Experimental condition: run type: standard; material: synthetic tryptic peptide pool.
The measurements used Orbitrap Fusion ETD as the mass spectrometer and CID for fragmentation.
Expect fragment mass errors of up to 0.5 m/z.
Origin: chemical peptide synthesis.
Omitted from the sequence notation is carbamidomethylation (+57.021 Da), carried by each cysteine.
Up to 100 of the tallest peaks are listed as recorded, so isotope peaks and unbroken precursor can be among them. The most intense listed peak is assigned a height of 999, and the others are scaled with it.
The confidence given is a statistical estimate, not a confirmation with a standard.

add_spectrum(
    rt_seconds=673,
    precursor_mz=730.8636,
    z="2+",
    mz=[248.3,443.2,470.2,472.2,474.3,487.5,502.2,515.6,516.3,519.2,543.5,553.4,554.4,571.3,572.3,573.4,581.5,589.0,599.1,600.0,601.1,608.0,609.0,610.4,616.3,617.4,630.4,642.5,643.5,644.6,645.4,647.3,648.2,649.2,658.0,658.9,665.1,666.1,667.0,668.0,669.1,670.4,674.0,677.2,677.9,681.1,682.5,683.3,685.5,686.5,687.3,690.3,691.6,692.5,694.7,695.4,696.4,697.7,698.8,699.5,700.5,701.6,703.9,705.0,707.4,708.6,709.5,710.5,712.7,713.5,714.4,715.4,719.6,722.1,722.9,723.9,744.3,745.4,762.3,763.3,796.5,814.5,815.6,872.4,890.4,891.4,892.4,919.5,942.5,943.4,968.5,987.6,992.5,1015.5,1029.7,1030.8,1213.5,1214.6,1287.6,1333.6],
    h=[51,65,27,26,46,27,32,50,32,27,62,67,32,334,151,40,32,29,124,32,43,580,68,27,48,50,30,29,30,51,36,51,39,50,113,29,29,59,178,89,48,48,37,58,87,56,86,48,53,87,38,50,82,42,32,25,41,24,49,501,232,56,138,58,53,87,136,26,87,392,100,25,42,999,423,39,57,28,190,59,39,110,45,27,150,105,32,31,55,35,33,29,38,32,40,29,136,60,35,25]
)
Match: MDANSKDKPPETK
Posterior probability: 0.99
Close rivals: none in contention
Chemical formula: C60H101N17O23S
Calculated mass: 1459.6977 Da
Error: +10.2 ppm
Explained intensity: 51%
Backbone bonds with an ion: 9 of 12
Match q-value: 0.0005
Neutral mass: 1459.713 Da
Order not fixed by the main ion series: M1-D2, A3-N4, P10-E11
Interpreted peaks: 248.3 is y2+, 474.3 is y4+, 571.3 is y5+, 699.5 is y6+, 814.5 is y7+, 942.5 is y8+, 1029.7 is y9+, 608.0 is y11++, 519.2 is b5+, 647.3 is b6+, 762.3 is b7+, 890.4 is b8+, 987.6 is b9+, 1213.5 is b11+, 658.0 is b12++, 553.4 is y5-H2O+, 682.5 is y6-NH3+, 796.5 is y7-H2O+, 502.2 is b5-NH3+, 744.3 is b7-H2O+, 872.4 is b8-H2O+, 722.1 is prec-H2O++, 554.4 is y5-H2O+ isotope, 572.3 is y5+ isotope, 683.3 is y6-NH3+ isotope, 700.5 is y6+ isotope, 763.3 is b7+ isotope, 815.6 is y7+ isotope, 891.4 is b8+ isotope, 943.4 is y8+ isotope, 1030.8 is y9+ isotope